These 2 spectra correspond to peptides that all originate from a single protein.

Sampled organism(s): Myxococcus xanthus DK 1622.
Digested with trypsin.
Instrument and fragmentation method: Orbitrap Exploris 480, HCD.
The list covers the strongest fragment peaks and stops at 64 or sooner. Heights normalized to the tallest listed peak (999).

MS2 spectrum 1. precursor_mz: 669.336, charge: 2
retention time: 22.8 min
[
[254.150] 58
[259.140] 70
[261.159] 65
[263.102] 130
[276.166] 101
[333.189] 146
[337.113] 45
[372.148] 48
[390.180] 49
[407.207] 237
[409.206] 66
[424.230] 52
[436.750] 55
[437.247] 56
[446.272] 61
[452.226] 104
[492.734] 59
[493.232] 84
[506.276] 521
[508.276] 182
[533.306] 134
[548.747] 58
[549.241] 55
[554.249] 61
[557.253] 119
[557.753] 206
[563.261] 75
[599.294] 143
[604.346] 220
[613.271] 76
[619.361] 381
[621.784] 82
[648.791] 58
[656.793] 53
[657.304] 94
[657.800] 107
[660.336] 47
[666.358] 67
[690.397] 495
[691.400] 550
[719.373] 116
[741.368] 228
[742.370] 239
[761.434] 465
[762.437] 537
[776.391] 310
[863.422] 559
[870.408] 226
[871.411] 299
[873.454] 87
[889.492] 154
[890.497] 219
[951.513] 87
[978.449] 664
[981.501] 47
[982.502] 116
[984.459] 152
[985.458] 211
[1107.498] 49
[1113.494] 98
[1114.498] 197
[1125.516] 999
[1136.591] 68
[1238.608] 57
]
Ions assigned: 333.19 is y3 +SAR | 446.27 is y4 +I | 533.31 is y5 +S | 604.35 is y6 +A | 719.37 is y7 +D | 776.39 is y8 +G | 863.42 is y9 +S | 978.45 is y10 +D | 1125.52 is y11 +F | 563.26 is y11^2 | 1238.61 is y12 +L | 1107.50 is y11-H2O | 660.34 is prec-H2O^2
Assignment: VLFDSGDASISAR
Confidence in the match: 99%
Likely co-fragmented peptide: SGVAHFAAENEQAAIVMTR (3+, m/z 668.00): 276.17 is y2 | 407.21 is y3 | 452.23 is b5 | 506.28 is y4 | 599.29 is b6 | 619.36 is y5 | 690.40 is y6 | 741.37 is b8 | 761.43 is y7 | 870.41 is b9 | 889.49 is y8 | 984.46 is b10 | 1113.49 is b11

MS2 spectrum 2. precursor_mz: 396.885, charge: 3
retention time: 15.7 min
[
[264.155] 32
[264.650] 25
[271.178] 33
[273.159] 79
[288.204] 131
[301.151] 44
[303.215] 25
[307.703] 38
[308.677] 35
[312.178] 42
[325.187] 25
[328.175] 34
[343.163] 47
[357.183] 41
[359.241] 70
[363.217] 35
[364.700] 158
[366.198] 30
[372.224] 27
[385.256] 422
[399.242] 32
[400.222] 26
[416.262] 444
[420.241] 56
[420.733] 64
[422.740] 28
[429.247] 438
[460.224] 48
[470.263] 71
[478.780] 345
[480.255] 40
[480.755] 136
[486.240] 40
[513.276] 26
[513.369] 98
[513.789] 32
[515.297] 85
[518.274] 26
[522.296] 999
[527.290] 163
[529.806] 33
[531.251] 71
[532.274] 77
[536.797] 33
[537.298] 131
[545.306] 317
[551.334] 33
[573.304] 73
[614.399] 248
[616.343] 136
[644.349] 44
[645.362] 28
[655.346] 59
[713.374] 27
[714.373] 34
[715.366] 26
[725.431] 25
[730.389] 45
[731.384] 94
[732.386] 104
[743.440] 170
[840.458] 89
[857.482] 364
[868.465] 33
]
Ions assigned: 288.20 is y2 +IR | 359.24 is y3 +A | 416.26 is y4 +G | 545.31 is y5 +E | 273.16 is y5^2 | 616.34 is y6 +A | 308.68 is y6^2 | 460.22 is b4 | 573.30 is b5 +I | 644.35 is b6 +A | 271.18 is y2-NH3 | 399.24 is y4-NH3 | 527.29 is y5-H2O | 264.16 is y5-H2O^2 | 840.46 is y8-H2O | 420.73 is y8-H2O^2
Assignment: MKAEIAEGAIR
Confidence in the match: 99%

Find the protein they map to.
Chemotaxis MotB protein (MXAN_7037, Q1CWS3).

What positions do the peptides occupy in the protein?
MKAEIAEGAIR (124-134), VLFDSGDASISAR (150-162).

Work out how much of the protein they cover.
8% coverage, from 24 of 295 residues.